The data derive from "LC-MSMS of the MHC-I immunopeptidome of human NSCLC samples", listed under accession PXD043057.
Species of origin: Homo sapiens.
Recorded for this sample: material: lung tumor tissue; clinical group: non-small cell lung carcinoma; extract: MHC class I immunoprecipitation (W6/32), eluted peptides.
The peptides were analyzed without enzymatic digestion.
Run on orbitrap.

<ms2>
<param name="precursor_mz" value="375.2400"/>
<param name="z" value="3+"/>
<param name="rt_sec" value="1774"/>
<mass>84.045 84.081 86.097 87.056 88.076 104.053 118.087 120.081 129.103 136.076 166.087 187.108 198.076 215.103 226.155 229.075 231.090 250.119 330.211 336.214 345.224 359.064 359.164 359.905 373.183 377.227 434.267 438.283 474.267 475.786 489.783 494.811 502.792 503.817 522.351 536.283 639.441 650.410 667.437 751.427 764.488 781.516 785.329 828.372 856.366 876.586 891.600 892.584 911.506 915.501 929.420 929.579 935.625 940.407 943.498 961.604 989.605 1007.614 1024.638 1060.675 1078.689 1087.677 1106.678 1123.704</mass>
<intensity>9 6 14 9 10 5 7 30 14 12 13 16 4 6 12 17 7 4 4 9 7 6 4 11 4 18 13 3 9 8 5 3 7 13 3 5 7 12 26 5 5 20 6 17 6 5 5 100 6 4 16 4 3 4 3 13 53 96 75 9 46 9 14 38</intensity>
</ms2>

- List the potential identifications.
  1. RRLLQPKNV (confidence 99%)

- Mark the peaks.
  Imm-Q-NH3: 84.045
Imm-K-NH3: 84.081
Imm-L/I: 86.097
Imm-N: 87.056
y1: 118.087
y2-NH3: 215.103
b7-NH3++: 438.283
b8-H2O++: 494.811
b8++: 503.817
b4-NH3: 522.351
a5: 639.441
b5-NH3: 650.410
b5: 667.437
b6: 764.488
b7: 892.584
b8-NH3: 989.605
parent: 1123.704

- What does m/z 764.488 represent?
  m/z 764.488 = b6; the first 6 residues (RRLLQP), charge 1+.

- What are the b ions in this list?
  b5, b6, b7 and b8.

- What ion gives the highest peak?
  The annotation at m/z 892.584 is b7, which stands for the first 7 residues (RRLLQPK), charge 1+.

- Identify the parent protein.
  Tubulin gamma-2 chain (TUBG2, Q9NRH3), residues 295 to 303; number of other genes with the same peptide: 1.